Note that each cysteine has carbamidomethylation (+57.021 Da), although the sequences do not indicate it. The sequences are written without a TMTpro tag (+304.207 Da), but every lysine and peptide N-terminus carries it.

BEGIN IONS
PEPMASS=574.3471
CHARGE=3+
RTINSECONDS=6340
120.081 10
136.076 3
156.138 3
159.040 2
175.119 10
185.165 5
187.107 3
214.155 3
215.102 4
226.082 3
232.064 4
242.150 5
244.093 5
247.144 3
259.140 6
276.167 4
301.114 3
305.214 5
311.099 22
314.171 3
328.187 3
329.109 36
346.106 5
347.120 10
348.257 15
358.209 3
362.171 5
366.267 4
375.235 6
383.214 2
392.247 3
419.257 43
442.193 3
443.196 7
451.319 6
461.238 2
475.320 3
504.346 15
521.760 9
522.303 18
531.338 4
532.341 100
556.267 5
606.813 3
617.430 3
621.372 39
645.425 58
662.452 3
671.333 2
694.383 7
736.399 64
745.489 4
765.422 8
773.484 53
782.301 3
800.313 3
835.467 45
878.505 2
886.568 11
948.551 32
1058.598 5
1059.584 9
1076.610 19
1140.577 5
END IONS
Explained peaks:
- immonium F, 120.08
- y1, 175.12
- internal-VD-CO, 187.11
- internal-LQ-CO, 214.16
- internal-VD, 215.10
- internal-LQ, 242.15
- internal-VF, 247.14
- y2-NH3, 259.14
- y2, 276.17
- tag ion, 305.21
- internal-VDV, 314.17
- internal-LVD, 328.19
- y3-NH3, 358.21
- internal-DVF, 362.17
- y3, 375.24
- b1, 419.26
- internal-VDVF, 461.24
- a2, 504.35
- y4, 522.30
- b2, 532.34
- a3, 617.43
- y5, 621.37
- b3, 645.43
- y6, 736.40
- a4, 745.49
- b4, 773.48
- y7, 835.47
- b5, 886.57
- y8, 948.55
- y9-H2O, 1058.60
- y9-NH3, 1059.58
- y9, 1076.61
Proposed sequence: NILQLVDVFVTR
Certainty: firm, 99%
Molecular formula: C73[13C]7H134N18[15N]2O21; Calculated mass: 1720.0208 Da; Bonds covered: 11 of 11; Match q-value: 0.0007; Order not shown by the fragments: none

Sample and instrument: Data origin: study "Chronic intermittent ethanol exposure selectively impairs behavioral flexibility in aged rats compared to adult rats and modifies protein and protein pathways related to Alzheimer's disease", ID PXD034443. The sample material stems from Rattus norvegicus. Sample details: material: hippocampus; time: aged (70 weeks old at start); tmt mix: ethanol gavage and water gavage rats; fraction: 2. Protease for the digest: trypsin. Note that the instrument was Q Exactive HF.